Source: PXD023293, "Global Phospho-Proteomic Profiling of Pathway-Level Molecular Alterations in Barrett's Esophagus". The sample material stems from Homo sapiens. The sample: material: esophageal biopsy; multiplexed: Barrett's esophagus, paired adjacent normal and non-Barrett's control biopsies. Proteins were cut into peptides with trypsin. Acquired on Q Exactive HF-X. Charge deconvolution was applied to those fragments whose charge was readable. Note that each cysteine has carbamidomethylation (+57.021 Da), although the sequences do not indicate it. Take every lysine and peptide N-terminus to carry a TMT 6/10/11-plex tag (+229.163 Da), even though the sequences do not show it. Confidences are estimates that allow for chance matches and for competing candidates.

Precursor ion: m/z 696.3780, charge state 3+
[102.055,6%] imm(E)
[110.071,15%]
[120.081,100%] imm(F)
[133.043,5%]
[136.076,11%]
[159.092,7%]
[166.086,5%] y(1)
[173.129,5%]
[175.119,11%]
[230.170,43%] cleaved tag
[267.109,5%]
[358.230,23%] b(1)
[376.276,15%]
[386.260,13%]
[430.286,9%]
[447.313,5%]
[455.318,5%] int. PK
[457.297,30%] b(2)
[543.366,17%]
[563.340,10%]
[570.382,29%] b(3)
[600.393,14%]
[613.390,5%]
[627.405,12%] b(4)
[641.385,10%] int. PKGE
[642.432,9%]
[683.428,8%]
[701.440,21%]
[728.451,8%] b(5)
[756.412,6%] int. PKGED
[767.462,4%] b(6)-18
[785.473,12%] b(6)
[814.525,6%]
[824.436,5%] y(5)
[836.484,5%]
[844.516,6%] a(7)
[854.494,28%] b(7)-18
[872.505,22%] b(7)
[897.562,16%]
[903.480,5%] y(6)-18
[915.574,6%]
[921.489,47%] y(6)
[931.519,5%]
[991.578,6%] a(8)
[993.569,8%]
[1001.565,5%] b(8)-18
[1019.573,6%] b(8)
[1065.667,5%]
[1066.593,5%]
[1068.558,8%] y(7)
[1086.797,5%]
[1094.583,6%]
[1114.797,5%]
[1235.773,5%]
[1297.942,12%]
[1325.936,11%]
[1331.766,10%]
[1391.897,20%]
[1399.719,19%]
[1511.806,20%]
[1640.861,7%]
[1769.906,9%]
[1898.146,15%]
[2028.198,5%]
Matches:
* QVIGTGSFFPKGEDF (prob. 0.99)
Chemical formula: C92[13C]8H149N19[15N]2O27
Precursor mass error: -0.9 ppm
Matched intensity: 53%
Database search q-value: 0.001
Protein: Four and a half LIM domains protein 1 (FHL1, Q13642)
Protein's organism: Homo sapiens
Observed mass: 2086.112 Da
Termini: one end was not made by the enzyme